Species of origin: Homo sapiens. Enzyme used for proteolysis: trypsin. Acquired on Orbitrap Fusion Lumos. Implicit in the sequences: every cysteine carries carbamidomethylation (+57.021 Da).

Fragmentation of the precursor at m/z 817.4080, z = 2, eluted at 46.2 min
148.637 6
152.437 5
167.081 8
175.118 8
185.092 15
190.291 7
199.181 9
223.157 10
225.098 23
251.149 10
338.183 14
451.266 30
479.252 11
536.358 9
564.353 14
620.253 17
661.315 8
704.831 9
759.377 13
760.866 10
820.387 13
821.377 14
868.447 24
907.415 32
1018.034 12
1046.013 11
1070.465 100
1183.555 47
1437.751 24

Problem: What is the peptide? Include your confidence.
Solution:
1. ILSHIYSSLGCNNR [99%]

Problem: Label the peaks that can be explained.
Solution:
175.118	y1+
199.181	a2+
223.157	int. HI-CO
225.098	int. SH
251.149	int. HI
338.183	int. LSH
451.266	b4+
536.358	a5+
564.353	b5+
620.253	y5+
760.866	y13++
820.387	y7+
907.415	y8+
1070.465	y9+
1183.555	y10+

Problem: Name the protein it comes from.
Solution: Phosphorylase b kinase regulatory subunit alpha, skeletal muscle isoform (PHKA1, P46020), residues 478 to 491.

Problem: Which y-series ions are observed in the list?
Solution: y1, y5, y7, y8, y9, y10 and y13.

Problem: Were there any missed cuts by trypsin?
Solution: None were missed.